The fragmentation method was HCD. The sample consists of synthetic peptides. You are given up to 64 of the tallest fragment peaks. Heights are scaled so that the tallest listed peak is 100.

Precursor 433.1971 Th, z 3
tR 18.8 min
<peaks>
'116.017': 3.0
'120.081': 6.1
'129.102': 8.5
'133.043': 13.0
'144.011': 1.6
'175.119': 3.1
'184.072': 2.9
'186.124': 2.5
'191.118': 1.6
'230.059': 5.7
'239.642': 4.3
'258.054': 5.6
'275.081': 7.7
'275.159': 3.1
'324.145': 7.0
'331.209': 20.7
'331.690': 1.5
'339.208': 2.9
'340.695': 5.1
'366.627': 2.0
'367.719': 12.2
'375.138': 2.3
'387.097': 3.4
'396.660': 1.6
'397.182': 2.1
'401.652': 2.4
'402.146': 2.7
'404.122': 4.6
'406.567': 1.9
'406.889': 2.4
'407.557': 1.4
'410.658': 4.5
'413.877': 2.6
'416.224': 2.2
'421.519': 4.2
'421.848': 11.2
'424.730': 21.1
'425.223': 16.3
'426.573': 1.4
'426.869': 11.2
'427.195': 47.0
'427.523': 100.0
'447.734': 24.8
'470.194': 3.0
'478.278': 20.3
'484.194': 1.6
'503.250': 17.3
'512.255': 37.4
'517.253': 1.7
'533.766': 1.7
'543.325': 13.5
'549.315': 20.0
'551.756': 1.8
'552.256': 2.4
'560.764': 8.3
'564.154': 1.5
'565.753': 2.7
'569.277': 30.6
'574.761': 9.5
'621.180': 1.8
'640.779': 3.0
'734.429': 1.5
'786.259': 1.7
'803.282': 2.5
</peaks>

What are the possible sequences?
{"C(cam)NEC(cam)GKAFGVR": 0.99}

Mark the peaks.
120.08 (immonium F), 133.04 (a1), 175.12 (y1), 186.12 (int GK), 239.64 (y4++), 258.05 (b2-NH3), 275.08 (b2), 275.16 (y5++), 331.21 (y3), 339.21 (y6++), 366.63 (b6-NH3++), 367.72 (y7++), 375.14 (b6++), 387.10 (b3-NH3), 401.65 (b7-H2O++), 402.15 (b7-NH3++), 404.12 (b3), 410.66 (b7++), 427.20 (parent-H2O+++), 427.52 (parent-NH3+++), 447.73 (y8++), 478.28 (y4), 484.19 (b8++), 503.25 (y9-H2O++), 512.26 (y9++), 549.32 (y5), 560.76 (y10-NH3++), 564.15 (b4), 569.28 (y10++), 621.18 (b5), 734.43 (y7), 803.28 (b7-NH3)

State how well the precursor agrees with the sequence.
Error -0.7 ppm vs. calculated m/z 433.1974.

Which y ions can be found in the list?
y1, y3, y4, y5, y6, y7, y8, y9 and y10.

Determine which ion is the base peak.
For m/z 427.523, the assignment is parent-NH3+++: the whole peptide after loss of ammonia.

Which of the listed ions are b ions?
b2, b3, b4, b5, b6, b7 and b8.